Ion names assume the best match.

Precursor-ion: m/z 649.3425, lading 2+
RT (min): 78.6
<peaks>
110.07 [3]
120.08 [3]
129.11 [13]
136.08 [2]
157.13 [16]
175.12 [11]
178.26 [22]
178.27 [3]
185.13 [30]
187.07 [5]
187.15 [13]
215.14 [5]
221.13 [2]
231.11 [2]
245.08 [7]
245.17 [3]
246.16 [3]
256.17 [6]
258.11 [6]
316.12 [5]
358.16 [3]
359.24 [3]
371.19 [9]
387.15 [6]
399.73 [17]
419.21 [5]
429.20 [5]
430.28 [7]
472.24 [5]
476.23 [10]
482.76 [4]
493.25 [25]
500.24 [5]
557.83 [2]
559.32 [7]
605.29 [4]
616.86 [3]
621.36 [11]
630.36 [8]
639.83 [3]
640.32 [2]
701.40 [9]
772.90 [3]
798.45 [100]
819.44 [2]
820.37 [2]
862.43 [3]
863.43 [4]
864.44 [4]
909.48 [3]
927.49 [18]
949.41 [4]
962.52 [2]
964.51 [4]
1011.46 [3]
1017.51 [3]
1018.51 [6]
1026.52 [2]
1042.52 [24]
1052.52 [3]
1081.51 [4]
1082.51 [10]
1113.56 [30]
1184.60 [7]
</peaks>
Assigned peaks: 175.12 y1+, 246.16 y2+, 359.24 y3+, 430.28 y4+, 559.32 y5+, 630.36 y6+, 701.40 y7+, 798.45 y8+, 399.73 y8++, 927.49 y9+, 1042.52 y10+, 1113.56 y11+, 1184.60 y12+, 185.13 b2+, 256.17 b3+, 371.19 b4+, 500.24 b5+, 1052.52 b11+, 909.48 y9-H2O+, 157.13 a2+, 472.24 a5+, 187.07 int(AD), 245.08 int(DE), 258.11 int(AAD), 316.12 int(ADE), 387.15 int(AADE)
Suggested sequence: LAADEPAAEAIAR (almost certain, 99%)
Chemical formula: C55H92N16O20
Precursor error: +2.4 ppm
Bond coverage: 12 of 12
Protein match: Biotin transport ATP-binding protein BioM (bioM, Q2KBP5)

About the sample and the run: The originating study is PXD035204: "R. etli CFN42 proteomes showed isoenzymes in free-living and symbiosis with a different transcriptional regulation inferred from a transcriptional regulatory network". Sample organism: Rhizobium etli CFN 42. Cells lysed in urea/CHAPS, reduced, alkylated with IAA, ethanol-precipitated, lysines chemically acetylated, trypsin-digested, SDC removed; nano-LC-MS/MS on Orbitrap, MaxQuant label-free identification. The sample: strain: CFN42; material: bacteroids from root nodules; setting: symbiosis with Phaseolus vulgaris; time: 18 days post-inoculation. Cleaved with trypsin. Fragmentation: HCD; instrument: LTQ.